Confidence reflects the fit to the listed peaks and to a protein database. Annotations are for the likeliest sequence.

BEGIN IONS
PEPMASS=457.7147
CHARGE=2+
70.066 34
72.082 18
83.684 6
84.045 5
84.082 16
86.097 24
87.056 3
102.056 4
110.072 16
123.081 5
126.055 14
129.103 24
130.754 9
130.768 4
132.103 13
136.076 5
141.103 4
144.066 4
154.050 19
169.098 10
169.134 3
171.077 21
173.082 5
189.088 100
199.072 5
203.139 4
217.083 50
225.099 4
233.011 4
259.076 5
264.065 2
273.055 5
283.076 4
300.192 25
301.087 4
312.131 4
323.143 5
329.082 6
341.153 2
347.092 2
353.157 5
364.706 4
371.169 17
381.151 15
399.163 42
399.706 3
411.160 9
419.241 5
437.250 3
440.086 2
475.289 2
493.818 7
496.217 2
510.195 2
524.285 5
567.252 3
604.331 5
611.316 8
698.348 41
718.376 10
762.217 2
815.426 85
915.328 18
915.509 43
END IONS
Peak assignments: y1 (132.10); y2 (203.14); y3 (300.19); y4 (437.25); y5 (524.29); y6 (611.32); y7 (698.35); b2 (217.08); y4-H2O (419.24); b2-H2O (199.07); a2 (189.09); internal SSH (312.13); internal SSSH (399.16); immonium P (70.07); immonium E-H2O (84.05); immonium L/I (86.10); immonium E (102.06); immonium H (110.07)
Hits:
* SESSSHPAL [0.99]
Molecular formula: C37H59N11O16
Calculated mass: 913.4141 Da
Share of listed intensity explained: 46%
Backbone bonds with an ion: 7 of 8
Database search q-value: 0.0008
Protein match: AT-rich interactive domain-containing protein 1B (ARID1B, Q8NFD5)
Observed mass: 913.415 Da
Residues the ladder does not order: S1-E2

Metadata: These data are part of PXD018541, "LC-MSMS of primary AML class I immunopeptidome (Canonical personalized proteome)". This sample is of Homo sapiens origin. Was there a digestion step? No, the peptides were measured without protease treatment. Instrument of acquisition: Q Exactive HF.